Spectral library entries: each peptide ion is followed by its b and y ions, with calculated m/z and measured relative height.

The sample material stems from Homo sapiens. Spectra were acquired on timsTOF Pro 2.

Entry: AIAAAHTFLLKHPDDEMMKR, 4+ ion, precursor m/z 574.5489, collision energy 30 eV
694.337, int 100 <y5> | 809.364, int 80 <y6> | 924.391, int 77 <y7> | 1021.444, int 18 <y8>
1158.503, int 41 <y9>

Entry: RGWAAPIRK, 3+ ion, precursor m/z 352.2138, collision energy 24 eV
400.209, int 91 <b3> | 416.298, int 100 <y3> | 471.246, int 43 <b4> | 513.351, int 28 <y4>
584.388, int 48 <y5> | 655.425, int 48 <y6>

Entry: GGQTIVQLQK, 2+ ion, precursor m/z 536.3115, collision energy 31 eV
275.171, int 24 <y2> | 344.156, int 50 <b4> | 388.255, int 75 <y3> | 457.241, int 57 <b5>
516.314, int 44 <y4> | 556.309, int 32 <b6> | 615.382, int 100 <y5> | 684.367, int 12 <b7>
728.466, int 30 <y6> | 797.452, int 62 <b8> | 829.514, int 40 <y7>